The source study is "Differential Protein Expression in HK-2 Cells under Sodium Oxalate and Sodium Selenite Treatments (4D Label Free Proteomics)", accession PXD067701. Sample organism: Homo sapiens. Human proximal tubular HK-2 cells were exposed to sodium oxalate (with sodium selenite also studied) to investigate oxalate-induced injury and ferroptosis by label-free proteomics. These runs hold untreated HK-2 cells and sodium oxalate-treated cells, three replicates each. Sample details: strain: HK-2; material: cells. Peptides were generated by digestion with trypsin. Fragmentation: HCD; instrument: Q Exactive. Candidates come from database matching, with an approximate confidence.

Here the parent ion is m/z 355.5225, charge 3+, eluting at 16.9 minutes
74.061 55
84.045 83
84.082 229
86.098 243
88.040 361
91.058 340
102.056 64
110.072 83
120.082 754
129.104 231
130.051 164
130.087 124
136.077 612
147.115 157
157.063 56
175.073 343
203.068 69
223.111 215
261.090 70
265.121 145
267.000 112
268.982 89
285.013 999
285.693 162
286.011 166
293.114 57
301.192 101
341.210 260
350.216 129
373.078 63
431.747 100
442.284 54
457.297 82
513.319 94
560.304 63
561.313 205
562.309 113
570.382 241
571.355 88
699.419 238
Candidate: DSYEIRPGK
Confidence: almost certain
Competing matches: none in contention
Modifications: none
Molecular formula: C46H73N13O16
Bonds covered: 6 of 8
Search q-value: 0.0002
Precursor neutral mass: 1063.546 Da
Specificity: one end was not made by the enzyme
Order not fixed by the main ion series: D1-S2, P7-G8
Assignments: 74.061 y1++, 84.045 E-H2O immonium, 84.082 K-NH3 immonium, 86.098 L/I immonium, 88.040 a1+, 102.056 E immonium, 129.104 y1-H2O+, 130.087 y1-NH3+, 136.077 Y immonium, 147.115 y1+, 175.073 a2+, 203.068 b2+, 285.693 y5++, 301.192 y3+, 341.210 y6-H2O++, 350.216 y6++, 431.747 y7++, 457.297 y4+, 562.309 int. YEIR, 570.382 y5+, 699.419 y6+